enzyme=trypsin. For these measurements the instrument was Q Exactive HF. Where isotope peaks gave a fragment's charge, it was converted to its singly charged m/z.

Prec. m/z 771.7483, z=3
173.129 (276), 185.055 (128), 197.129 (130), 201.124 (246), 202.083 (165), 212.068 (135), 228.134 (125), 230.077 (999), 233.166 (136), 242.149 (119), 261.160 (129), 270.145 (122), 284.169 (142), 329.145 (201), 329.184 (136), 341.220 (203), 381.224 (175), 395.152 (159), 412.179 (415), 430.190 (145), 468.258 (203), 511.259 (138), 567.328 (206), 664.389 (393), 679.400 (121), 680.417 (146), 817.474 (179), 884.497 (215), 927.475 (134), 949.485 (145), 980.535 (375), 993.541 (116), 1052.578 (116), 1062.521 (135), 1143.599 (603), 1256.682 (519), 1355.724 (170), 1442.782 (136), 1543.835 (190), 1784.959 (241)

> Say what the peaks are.
284.17 y2 +HK
381.22 y3 +P
468.26 y4 +S
567.33 y5 +V
680.42 y6 +I
817.47 y7 +H
980.54 y8 +Y
1143.60 y9 +Y
1256.68 y10 +I
1355.72 y11 +V
1442.78 y12 +S
1543.84 y13 +T
1784.96 y15 +QL
230.08 b2 +DN
329.15 b3 +V
430.19 b4 +T
212.07 b2-18
412.18 b4-18
511.26 b5-18
202.08 a2
173.13 internal-VT-28
201.12 internal-VT
228.13 internal-VQ
242.15 internal-QL
329.18 internal-TVQ
341.22 internal-VQL

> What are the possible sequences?
DNVTVQLTSVIYYHIVSPHK [99%]

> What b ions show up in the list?
b2, b3 and b4.